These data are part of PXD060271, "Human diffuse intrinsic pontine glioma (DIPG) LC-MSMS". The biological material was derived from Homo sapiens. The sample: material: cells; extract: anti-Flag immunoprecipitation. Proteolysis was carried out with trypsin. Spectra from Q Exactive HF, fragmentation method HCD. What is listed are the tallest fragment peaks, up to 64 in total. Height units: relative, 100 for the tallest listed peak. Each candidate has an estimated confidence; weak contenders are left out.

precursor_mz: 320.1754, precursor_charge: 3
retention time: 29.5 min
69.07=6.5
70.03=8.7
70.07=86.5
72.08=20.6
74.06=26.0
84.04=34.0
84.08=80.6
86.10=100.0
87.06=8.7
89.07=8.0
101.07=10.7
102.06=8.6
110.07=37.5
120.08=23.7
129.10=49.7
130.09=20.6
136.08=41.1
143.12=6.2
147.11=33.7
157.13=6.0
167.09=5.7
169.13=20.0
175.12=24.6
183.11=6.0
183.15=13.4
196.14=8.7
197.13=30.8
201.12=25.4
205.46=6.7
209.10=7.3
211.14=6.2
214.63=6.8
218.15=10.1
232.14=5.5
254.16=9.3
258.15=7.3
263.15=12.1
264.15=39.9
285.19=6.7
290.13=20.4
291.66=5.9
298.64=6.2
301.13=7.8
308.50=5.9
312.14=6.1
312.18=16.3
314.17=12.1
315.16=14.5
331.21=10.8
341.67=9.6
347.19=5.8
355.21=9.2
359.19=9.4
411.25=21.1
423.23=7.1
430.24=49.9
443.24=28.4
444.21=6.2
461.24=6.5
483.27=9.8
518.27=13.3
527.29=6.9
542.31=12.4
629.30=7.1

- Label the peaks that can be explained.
  y1+ +K at 147.11; y1++ at 74.06; y2+ +A at 218.15; y3+ +H at 355.21; y4+ +Y at 518.27; y6++ +AQ at 359.19; y1-H2O+ at 129.10; y1-NH3+ at 130.09; y2-NH3+ at 201.12; y5-NH3+ at 629.30; y5-NH3++ at 315.16; b4-H2O+ at 423.23; a1+ at 101.07; a3+ at 285.19; parent-H2O+++ at 314.17; imm(Q-NH3) at 84.04; imm(K-NH3) at 84.08; imm(L/I) at 86.10; imm(H) at 110.07; imm(Y) at 136.08

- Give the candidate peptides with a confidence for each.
  1) QLAQYHAK (very high, 99%)

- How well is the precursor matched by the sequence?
  Error +1.2 ppm vs. calculated m/z 320.1750.

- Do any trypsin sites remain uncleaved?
  No missed sites.